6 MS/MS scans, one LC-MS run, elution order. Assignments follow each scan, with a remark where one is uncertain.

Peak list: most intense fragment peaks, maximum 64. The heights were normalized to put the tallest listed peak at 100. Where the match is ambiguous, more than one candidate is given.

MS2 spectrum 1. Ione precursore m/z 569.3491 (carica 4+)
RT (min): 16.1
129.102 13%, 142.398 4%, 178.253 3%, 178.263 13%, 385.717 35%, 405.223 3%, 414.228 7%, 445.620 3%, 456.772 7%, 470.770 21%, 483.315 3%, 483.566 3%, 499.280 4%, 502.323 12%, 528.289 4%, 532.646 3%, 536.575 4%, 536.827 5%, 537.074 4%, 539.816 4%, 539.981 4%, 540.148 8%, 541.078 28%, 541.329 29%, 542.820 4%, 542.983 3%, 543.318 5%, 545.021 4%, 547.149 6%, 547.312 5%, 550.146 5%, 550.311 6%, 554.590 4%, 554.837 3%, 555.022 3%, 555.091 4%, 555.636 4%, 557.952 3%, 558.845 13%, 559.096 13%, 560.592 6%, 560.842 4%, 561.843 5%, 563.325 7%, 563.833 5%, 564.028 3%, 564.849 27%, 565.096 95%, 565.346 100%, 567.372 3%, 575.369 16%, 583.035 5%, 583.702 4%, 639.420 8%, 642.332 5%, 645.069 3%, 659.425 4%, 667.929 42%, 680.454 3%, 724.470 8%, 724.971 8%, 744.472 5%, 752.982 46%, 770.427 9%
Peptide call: no confident match

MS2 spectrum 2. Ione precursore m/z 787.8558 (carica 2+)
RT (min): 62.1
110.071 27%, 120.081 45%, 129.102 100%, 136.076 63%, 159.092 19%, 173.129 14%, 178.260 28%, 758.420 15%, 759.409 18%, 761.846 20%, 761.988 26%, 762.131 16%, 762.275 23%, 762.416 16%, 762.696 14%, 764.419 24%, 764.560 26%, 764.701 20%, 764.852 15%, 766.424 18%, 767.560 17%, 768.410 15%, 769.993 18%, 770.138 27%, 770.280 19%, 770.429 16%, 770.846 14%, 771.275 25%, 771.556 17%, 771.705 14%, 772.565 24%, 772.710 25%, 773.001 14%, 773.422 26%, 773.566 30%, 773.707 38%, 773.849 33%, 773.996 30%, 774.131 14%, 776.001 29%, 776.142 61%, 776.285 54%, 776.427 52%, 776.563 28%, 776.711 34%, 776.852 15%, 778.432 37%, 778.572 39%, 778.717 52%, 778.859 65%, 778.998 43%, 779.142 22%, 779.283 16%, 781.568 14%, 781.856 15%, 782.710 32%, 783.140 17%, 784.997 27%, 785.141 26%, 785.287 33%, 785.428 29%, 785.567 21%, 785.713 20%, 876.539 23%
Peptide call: no peptide assigned

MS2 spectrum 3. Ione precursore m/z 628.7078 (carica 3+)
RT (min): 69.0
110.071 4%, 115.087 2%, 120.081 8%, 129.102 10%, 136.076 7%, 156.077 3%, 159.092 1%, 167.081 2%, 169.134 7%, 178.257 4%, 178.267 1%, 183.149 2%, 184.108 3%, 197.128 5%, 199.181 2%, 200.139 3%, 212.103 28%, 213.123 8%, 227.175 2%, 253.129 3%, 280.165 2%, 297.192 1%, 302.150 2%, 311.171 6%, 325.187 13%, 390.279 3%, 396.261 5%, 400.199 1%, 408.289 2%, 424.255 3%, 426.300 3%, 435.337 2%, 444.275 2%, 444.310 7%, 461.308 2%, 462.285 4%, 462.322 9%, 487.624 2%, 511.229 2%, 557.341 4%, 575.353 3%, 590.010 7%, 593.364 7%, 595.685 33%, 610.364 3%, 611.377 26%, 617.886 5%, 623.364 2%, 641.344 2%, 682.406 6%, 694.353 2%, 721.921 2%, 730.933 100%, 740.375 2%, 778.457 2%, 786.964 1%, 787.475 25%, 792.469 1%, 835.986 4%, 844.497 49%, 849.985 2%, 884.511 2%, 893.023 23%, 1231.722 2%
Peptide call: VPNLPEISSIRRVPLPP (prob. 0.90)
Mods: none
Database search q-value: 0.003
Ions assigned: 169.134 (a2), 184.108 (int(PN-CO)), 197.128 (b2), 212.103 (int(PN)), 213.123 (y2), 311.171 (b3), 325.187 (int(PNL)), 396.261 (a4), 424.255 (b4), 595.685 (y16+++), 617.886 (y11++), 682.406 (y12++), 721.921 (y13-H2O++), 730.933 (y13++), 787.475 (y14++), 835.986 (y15-NH3++), 844.497 (y15++), 884.511 (y16-NH3++), 893.023 (y16++)

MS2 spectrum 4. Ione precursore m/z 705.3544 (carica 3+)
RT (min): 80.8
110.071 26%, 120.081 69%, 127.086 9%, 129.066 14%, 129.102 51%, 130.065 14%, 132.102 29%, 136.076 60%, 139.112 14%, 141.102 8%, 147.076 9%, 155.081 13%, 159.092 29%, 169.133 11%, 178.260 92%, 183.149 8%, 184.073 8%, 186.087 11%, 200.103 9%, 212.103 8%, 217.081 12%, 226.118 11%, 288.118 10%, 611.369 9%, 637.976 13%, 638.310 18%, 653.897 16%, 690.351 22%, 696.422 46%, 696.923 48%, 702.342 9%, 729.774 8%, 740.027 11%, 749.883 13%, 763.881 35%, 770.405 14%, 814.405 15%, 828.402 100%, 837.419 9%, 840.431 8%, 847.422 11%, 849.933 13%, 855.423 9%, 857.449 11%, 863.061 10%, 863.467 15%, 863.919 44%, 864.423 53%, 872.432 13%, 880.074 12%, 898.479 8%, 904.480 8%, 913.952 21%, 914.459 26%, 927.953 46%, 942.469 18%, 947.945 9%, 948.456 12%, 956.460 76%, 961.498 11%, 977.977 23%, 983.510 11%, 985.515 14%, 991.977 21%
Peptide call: WRLEEFGRFASFEAQGAL (prob. 0.90)
Mods: none
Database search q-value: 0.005
Ions assigned: 120.081 (F immonium), 132.102 (y1), 159.092 (W immonium), 690.351 (b11++), 763.881 (b12++), 828.402 (b13++), 863.919 (b14++), 864.423 (b14++ 13C), 927.953 (b15++), 947.945 (b16-NH3++), 956.460 (b16++), 991.977 (b17++)

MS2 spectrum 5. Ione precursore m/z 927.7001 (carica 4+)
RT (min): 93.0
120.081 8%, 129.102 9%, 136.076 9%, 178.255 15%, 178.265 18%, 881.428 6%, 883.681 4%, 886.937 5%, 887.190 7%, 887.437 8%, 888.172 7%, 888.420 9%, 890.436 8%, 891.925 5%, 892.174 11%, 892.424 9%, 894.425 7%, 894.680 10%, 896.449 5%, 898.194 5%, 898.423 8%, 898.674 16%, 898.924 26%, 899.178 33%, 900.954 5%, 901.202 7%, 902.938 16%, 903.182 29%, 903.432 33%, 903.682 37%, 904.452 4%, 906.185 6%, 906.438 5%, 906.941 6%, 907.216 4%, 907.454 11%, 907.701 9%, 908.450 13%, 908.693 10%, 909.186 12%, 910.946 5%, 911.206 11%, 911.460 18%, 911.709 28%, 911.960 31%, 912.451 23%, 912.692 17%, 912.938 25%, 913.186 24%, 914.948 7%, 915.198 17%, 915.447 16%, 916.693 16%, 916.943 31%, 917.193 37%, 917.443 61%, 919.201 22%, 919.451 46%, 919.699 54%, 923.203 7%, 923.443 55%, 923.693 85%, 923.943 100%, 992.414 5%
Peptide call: unknown

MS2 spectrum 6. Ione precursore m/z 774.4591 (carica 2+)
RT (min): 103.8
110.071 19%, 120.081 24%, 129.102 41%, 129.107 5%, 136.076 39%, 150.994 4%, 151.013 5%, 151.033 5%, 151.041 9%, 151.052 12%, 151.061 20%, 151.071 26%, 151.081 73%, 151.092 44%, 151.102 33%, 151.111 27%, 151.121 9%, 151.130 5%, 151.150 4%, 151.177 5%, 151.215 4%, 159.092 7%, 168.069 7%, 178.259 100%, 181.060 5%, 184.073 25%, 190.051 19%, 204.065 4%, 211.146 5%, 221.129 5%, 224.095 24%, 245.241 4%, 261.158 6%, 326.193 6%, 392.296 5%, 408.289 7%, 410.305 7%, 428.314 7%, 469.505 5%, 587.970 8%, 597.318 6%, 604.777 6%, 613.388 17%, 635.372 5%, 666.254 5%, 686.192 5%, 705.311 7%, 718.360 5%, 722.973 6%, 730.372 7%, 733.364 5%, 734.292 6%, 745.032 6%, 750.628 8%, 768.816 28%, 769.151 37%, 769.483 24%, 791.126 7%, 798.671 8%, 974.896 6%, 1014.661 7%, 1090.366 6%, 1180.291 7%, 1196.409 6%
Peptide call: no confident match

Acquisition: Species sampled: Homo sapiens. The sample: material: brain tumor tissue; clinical group: medulloblastoma; extract: HLA class II immunoprecipitation (Tü39 and L243). Keep in mind that nobody digested this sample with a protease before measuring it. Which instrument and fragmentation? Orbitrap Fusion Lumos and HCD.